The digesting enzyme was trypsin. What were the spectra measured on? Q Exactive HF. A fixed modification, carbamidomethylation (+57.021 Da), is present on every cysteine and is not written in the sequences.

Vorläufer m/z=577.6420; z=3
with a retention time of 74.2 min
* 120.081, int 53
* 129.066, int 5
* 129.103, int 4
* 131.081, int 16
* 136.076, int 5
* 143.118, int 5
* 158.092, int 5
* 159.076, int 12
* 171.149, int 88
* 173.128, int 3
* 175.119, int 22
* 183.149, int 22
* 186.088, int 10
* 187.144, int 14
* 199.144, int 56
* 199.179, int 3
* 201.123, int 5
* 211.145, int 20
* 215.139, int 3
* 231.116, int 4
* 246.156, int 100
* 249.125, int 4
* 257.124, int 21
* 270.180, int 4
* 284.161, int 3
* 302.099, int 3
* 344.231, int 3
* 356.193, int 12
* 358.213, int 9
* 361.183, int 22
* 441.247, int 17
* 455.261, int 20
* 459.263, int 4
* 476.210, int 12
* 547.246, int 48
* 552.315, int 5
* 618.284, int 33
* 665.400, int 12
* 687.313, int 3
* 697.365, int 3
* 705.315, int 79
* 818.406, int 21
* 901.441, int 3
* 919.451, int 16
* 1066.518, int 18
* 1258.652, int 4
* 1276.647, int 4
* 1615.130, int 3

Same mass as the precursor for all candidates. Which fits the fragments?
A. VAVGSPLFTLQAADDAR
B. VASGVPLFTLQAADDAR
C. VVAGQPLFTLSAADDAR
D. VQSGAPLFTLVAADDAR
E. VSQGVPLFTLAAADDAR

Answer C: VVAGQPLFTLSAADDAR. The b and y ions that match come to 7 for A, 6 for B, 16 for C, 6 for D and 6 for E.

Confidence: 99%
Labelled peaks: 120.08 [Imm-F]; 129.07 [internal AG]; 131.08 [internal SA-CO]; 158.09 [y1-NH3]; 159.08 [internal SA]; 171.15 [a2]; 173.13 [internal LS-CO]; 175.12 [y1]; 183.15 [internal PL-CO]; 186.09 [internal GQ]; 187.14 [internal TL-CO]; 199.14 [b2]; 201.12 [internal LS]; 211.15 [internal PL]; 215.14 [internal TL]; 246.16 [y2]; 249.13 [internal FT]; 257.12 [internal AGQ]; 270.18 [b3]; 302.10 [internal ADD]; 356.19 [internal VAGQ]; 358.21 [internal PLF]; 361.18 [y3]; 455.26 [b5]; 459.26 [internal PLFT]; 476.21 [y4]; 547.25 [y5]; 552.32 [b6]; 618.28 [y6]; 665.40 [b7]; 687.31 [y7-H2O]; 705.32 [y7]; 818.41 [y8]; 901.44 [y9-H2O]; 919.45 [y9]; 1066.52 [y10]; 1258.65 [y12-H2O]; 1276.65 [y12]